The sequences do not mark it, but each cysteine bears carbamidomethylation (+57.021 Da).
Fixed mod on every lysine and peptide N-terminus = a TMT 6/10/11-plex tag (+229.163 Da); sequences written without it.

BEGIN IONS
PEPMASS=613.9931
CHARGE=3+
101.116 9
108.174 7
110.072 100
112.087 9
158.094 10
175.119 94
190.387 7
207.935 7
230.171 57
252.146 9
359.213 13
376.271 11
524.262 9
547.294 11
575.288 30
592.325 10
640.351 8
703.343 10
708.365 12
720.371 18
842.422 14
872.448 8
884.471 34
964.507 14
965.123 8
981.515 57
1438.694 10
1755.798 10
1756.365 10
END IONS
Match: ESEQRPPFSQLHR, 99%
Mods: only the fixed ones | Theoretical neutral mass: 1838.9590 Da | Mass error: -0.8 ppm | Protein: Epithelial discoidin domain-containing receptor 1 (DDR1, Q08345) | Organism: Homo sapiens | Precursor neutral mass: 1838.957 Da
Labelled peaks:
m/z 110.07: immonium H
m/z 175.12: y(1)
m/z 230.17: whole tag
m/z 981.52: y(8)
m/z 884.47: y(7)
m/z 575.29: b(3)
m/z 964.51: y(8)-NH3
m/z 842.42: b(5)-NH3
m/z 359.21: b(1)
m/z 708.37: b(10)^2
m/z 547.29: a(3)
m/z 703.34: b(4)
m/z 158.09: y(1)-NH3
m/z 112.09: immonium R-NH3
m/z 640.35: y(5)

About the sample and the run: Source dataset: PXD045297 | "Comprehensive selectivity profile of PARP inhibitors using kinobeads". The biological material was derived from Homo sapiens. Conditions of this sample: material: lysate mix of HEK293, K-562, HepG2 cells and placenta; method: kinobeads pull-down, TMT labelled. Protease: trypsin.